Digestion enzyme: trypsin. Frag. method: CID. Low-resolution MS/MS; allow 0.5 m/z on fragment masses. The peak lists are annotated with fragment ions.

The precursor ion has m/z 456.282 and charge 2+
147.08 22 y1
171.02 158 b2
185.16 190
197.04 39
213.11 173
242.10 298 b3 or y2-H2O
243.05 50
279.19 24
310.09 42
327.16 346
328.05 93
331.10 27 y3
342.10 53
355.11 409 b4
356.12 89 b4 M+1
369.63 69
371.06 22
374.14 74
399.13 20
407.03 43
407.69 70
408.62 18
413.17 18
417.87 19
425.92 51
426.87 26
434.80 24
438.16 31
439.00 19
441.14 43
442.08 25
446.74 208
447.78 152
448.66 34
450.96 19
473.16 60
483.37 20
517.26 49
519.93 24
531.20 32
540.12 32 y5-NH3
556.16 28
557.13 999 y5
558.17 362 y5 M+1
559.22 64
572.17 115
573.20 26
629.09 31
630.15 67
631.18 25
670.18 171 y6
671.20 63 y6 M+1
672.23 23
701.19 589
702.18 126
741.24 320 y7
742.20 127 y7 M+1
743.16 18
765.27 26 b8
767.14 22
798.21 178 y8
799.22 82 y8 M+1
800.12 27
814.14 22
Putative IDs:
1. LGALPEALK (prob. 0.99)
Chemical formula: C42H74N10O12; Calculated mass: 910.5488 Da; Cleavages seen: 6 of 8; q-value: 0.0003